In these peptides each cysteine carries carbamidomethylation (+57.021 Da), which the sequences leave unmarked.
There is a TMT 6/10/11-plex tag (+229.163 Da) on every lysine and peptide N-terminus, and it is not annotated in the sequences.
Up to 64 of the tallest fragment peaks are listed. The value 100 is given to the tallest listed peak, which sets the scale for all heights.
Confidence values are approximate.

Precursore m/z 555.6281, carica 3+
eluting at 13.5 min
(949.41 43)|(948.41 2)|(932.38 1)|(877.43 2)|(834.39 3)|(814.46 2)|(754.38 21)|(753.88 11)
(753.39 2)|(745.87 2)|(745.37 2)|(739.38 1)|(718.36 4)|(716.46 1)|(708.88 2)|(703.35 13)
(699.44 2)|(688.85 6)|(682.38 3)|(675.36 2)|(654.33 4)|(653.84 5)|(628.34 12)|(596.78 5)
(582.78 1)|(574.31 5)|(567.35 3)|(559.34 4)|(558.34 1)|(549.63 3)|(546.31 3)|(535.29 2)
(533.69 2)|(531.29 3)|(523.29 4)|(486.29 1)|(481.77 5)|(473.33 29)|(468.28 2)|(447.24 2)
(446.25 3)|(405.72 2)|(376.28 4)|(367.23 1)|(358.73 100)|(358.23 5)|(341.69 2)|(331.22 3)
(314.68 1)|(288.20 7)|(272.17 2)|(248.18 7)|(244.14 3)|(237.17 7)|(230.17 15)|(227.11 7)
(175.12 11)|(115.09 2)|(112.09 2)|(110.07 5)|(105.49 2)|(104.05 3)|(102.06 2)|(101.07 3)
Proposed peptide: ESQEMDSRPK - 99%
Formula: C63[13C]8H119N17[15N]2O24S; Calculated mass: 1663.8605 Da; Matched intensity: 63%; Source protein: Adaptin ear-binding coat-associated protein 1 (Necap1, P69682); Protein positions: 139-148; Protein's organism: Rattus norvegicus; Observed mass: 1663.862 Da; Order not fixed by the main ion series: S7-R8
Assigned peaks: 376.28 -> y1+; 473.33 -> y2+; 237.17 -> y2++; 716.46 -> y4+; 358.73 -> y4++; 481.77 -> y6++; 653.84 -> y9++; 446.25 -> b2+; 574.31 -> b3+; 703.35 -> b4+; 834.39 -> b5+; 949.41 -> b6+; 596.78 -> b8++; 699.44 -> y4-NH3+; 814.46 -> y5-NH3+; 932.38 -> b6-NH3+; 331.22 -> a1+; 546.31 -> a3+; 549.63 -> p-H2O+++; 244.14 -> internal SR; 101.07 -> immonium Q; 102.06 -> immonium E; 104.05 -> immonium M; 112.09 -> immonium R-NH3; 230.17 -> intact tag

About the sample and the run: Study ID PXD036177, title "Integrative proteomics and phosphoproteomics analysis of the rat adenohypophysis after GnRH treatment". The sample originates from Rattus norvegicus. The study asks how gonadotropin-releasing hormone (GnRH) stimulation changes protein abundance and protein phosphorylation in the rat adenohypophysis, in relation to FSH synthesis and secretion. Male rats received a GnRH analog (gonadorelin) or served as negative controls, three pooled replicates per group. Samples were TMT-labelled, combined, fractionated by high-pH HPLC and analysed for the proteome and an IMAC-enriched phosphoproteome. Recorded for this sample: material: adenohypophysis; multiplexed conditions: negative control and GnRH (gonadorelin) treated. Digestion: trypsin. Spectra from Q Exactive HF, fragmentation method HCD.